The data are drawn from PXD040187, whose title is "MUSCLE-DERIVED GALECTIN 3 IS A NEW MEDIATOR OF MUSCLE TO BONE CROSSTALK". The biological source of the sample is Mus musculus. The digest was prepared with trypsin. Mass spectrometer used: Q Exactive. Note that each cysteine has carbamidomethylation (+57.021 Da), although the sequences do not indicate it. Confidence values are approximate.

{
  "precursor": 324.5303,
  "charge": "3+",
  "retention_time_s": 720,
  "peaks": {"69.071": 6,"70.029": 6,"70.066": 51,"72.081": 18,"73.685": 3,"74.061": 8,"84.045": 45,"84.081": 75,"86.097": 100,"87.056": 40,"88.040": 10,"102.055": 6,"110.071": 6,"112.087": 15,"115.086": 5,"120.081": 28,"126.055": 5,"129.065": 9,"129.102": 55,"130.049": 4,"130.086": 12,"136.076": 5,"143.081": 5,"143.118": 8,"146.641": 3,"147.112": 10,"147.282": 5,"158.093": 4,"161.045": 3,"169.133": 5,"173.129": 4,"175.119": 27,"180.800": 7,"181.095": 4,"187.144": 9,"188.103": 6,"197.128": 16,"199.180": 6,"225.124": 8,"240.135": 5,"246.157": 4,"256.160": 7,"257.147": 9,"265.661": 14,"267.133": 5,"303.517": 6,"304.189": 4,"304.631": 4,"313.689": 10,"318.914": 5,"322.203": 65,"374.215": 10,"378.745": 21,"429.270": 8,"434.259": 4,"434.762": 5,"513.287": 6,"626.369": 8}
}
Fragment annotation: 86.10: imm L/I, 322.20: y5++, 84.05: imm Q-NH3, 87.06: a1, 175.12: y1, 378.75: y6++, 112.09: imm R-NH3, 265.66: y4++, 374.22: y3, 313.69: y5-NH3++, 257.15: y4-NH3++, 74.06: imm T, 429.27: y7++, 626.37: y5-NH3, 188.10: a2, 513.29: y4-NH3, 246.16: y2, 158.09: y1-NH3
What it could be:
#1 NTILRQAR, confident, 99%
PTMs: none; Error: +1.9 ppm; Explained intensity: 47%; Bond coverage: 7 of 7; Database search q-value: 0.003; Observed mass: 970.569 Da